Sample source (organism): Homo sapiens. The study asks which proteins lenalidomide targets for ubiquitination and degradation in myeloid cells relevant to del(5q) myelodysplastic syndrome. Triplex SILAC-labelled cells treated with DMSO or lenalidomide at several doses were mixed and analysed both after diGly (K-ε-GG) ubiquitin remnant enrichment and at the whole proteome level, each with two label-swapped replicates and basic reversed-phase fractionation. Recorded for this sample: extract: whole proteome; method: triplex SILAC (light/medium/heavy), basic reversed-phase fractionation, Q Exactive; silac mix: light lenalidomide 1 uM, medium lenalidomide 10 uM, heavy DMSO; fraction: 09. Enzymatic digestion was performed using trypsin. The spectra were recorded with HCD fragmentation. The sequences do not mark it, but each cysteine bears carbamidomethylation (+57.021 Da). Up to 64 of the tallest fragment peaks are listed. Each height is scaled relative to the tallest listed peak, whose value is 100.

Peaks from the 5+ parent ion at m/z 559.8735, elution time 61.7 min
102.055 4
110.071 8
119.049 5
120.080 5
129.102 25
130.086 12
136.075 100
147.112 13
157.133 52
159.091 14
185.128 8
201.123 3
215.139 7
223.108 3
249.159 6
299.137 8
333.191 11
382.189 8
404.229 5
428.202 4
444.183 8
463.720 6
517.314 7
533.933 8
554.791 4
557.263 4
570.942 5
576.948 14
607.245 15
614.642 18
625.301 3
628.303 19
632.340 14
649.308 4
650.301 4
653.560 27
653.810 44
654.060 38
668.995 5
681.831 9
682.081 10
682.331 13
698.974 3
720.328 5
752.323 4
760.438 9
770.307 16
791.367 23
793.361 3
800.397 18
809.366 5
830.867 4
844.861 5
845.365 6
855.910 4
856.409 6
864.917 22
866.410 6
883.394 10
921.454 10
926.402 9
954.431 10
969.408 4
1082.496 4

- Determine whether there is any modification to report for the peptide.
  No, nothing to report.

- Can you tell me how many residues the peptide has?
  23 residues long.

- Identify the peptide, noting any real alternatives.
  * AIDRGDYYLEGYRDNAYKDLAWK (firm, 99%)

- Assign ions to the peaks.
    102.055 imm. E
  129.102 y1-H2O
  130.086 y1-NH3
  136.075 imm. Y
  147.112 y1
  157.133 a2
  159.091 imm. W
  185.128 b2
  333.191 y2
  404.229 y3
  444.183 internal-DRGD
  517.314 y4
  533.933 y13+++
  554.791 y9++
  576.948 y14+++
  614.642 y15+++
  628.303 b6
  632.340 y5
  668.995 y16+++
  760.438 y6
  791.367 b7
  800.397 y13++
  855.910 y14-H2O++
  856.409 y14-NH3++
  864.917 y14++
  921.454 y15++
  954.431 b8
  1082.496 b18++

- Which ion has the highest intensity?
  You are looking at imm. Y at m/z 136.075, which corresponds to the immonium ion of tyrosine.

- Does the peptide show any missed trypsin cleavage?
  3: after R4, R13 and K18.

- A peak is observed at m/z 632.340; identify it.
  m/z 632.340, ion y5, the last 5 residues (DLAWK), charge 1+.

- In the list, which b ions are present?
  b2, b6, b7, b8 and b18.